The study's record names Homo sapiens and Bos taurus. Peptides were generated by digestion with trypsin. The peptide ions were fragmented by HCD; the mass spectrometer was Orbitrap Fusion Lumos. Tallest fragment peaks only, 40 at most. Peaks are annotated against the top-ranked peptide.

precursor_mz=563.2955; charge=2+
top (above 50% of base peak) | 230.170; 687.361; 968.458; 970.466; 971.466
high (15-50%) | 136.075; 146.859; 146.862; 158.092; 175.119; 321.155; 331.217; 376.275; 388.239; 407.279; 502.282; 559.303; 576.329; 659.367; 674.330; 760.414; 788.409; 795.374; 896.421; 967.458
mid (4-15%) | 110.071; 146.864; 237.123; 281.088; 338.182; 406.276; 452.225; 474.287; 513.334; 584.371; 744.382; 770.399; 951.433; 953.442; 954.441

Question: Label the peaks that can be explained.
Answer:
175.119,y1
338.182,y2
795.374,y7
331.217,b1
388.239,b2
502.282,b3
559.303,b4
687.361,b5
788.409,b6
158.092,y1-17
321.155,y2-17
770.399,b6-18
474.287,a3
659.367,a5
760.414,a6
136.075,Imm-Y
230.170,cleaved tag

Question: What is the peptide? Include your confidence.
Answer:
1. (tmt)-TGNGQTYR [99%]

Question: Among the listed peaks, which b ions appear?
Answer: b1, b2, b3, b4, b5 and b6.

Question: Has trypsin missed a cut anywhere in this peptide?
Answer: No missed cleavages.